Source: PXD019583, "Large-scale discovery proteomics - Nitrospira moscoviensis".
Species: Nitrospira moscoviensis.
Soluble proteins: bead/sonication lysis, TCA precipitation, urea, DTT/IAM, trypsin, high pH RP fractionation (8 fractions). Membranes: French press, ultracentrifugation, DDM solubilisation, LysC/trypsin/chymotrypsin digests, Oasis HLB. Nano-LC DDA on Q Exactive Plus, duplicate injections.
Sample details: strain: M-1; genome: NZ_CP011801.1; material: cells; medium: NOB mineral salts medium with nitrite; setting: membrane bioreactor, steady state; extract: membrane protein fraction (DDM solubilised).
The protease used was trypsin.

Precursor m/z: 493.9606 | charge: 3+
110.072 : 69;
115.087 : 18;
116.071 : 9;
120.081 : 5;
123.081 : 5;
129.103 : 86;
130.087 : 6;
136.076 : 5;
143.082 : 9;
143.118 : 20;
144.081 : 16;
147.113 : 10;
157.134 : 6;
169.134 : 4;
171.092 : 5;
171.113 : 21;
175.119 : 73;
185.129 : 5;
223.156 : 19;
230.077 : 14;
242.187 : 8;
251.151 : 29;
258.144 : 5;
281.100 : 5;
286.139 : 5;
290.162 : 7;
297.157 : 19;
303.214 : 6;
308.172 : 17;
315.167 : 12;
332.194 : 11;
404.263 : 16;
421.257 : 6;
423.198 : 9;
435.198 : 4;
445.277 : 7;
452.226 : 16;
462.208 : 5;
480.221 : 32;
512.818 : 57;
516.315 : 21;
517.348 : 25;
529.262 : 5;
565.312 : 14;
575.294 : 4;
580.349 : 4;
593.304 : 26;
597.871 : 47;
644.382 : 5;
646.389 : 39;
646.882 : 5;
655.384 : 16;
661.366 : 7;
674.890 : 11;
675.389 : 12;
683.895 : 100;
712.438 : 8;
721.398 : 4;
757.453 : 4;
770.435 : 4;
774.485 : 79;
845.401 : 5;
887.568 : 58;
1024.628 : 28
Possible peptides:
* IGDGIHLKEITKR (99%)
Chemical formula: C65H114N20O19
Share of listed intensity explained: 71%
Cleavages seen: 11 of 12
Precursor neutral mass: 1478.860 Da
Order not fixed by the main ion series: G4-I5
Fragment annotation: 175.119: y1, 303.214: y2, 404.263: y3, 517.348: y4, 646.389: y5, 774.485: y6, 887.568: y7, 1024.628: y8, 512.818: y8(2+), 597.871: y10(2+), 655.384: y11(2+), 683.895: y12(2+), 171.113: b2, 286.139: b3, 593.304: b6, 297.157: b6(2+), 757.453: y6-NH3, 674.890: y12-H2O(2+), 575.294: b6-H2O, 644.382: b12-H2O(2+), 143.118: a2, 258.144: a3, 565.312: a6, 223.156: internal IH-CO, 230.077: internal GDG, 242.187: internal LK, 251.151: internal IH, 308.172: internal GIH, 421.257: internal GIHL, 423.198: internal DGIH, 110.072: Imm-H, 675.389: y12-H2O(2+)+i